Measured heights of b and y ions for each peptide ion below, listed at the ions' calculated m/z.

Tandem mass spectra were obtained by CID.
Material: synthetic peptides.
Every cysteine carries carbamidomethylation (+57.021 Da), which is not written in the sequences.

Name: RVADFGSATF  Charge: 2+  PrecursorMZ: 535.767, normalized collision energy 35
166.086 10 y1+
267.134 24 y2+
327.214 3 b3+
338.171 3 y3+
402.704 8 b8++
425.203 1 y4+
442.241 9 b4+
453.227 100 b9++
482.225 4 y5+
589.309 7 b5+
629.293 5 y6+
646.331 4 b6+
733.363 12 b7+
744.320 2 y7+
804.400 53 b8+
905.448 37 b9+

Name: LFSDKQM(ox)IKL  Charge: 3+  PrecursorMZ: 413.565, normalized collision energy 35
261.160 15 b2+
348.192 1 b3+
388.739 3 y6++
446.252 3 y7++
489.768 100 y8++
490.250 45 b8++
554.297 6 b9++
563.302 27 y9++

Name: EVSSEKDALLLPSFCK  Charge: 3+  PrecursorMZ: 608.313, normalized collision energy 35
319.652 19 y5++
376.194 9 y6++
432.736 3 y7++
454.212 2 y3+
480.238 3 b9++
489.278 2 y8++
524.797 3 y9++
532.225 3 b5+
536.780 27 b10++
541.244 14 y4+
582.310 3 y10++
593.322 92 b11++
638.297 100 y5+
641.848 5 b12++
646.358 2 y11++
660.320 2 b6+
685.364 2 b13++
710.879 1 y12++
751.381 14 y6+
754.395 2 y13++
758.898 2 b14++
775.347 1 b7+
797.911 11 y14++
838.914 5 b15++
846.384 3 b8+
847.445 1 y15++
864.465 5 y7+
959.468 5 b9+
1072.552 13 b10+
1185.636 6 b11+

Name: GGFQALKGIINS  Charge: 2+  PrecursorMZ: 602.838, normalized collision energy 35
220.093 14 y2+
262.119 2 b3+
316.192 7 y6++
333.177 18 y3+
390.177 3 b4+
436.753 4 b9++
446.261 1 y4+
461.214 7 b5+
472.282 3 y9++
493.295 15 b10++
503.282 11 y5+
545.816 7 y10++
550.317 40 b11++
574.298 100 b6+
631.377 14 y6+
702.393 13 b7+
744.461 12 y7+
759.415 3 b8+
815.499 10 y8+
872.499 70 b9+
943.557 3 y9+
985.583 72 b10+

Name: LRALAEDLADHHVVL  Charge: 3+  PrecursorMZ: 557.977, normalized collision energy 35
231.170 5 y2+
385.214 2 b7++
395.714 1 y7++
441.756 2 b8++
452.256 8 y8++
477.274 1 b9++
509.769 4 y9++
525.351 2 b5+
534.788 2 b10++
603.317 2 b11++
604.357 1 y5+
654.393 4 b6+
671.847 68 b12++
719.383 3 y6+
721.381 100 b13++
769.420 13 b7+
770.915 23 b14++
779.920 2 y14++
790.421 4 y7+
882.504 2 b8+
1068.568 3 b10+